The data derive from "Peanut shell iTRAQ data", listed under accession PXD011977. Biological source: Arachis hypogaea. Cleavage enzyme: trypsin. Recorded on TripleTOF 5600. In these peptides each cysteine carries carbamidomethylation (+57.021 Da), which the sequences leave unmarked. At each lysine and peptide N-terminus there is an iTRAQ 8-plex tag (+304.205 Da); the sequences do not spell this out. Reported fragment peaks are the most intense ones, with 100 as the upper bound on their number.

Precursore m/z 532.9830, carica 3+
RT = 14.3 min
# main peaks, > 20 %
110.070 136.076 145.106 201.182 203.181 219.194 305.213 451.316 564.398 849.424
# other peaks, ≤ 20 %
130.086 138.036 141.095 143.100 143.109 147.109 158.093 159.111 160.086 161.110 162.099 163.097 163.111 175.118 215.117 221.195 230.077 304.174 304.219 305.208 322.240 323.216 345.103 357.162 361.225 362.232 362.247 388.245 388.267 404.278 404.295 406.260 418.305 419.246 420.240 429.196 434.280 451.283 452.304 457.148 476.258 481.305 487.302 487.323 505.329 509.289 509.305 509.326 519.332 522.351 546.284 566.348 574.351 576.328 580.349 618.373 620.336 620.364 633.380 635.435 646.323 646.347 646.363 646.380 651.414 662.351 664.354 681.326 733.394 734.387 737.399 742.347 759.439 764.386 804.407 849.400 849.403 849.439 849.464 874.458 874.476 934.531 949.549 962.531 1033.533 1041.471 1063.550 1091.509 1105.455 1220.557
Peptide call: TVDNDLALK (near certain, 99%)
Mods: only the fixed ones
Molecular formula: C56[13C]14H121N17[15N]2O22
Calculated monoisotopic mass: 1595.9344 Da
Share of listed intensity explained: 24%
Cleavages seen: 8 of 8
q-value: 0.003
Precursor neutral mass: 1595.927 Da
Order taken from the database: none
Fragment ions: intact tag 305.213, internal DND 345.103, b1 406.260, y1 451.316, b2-H2O 487.323, b2 505.329, y2 564.398, b3 620.364, y3 635.435, b4 734.387, b5 849.424, b7 1033.533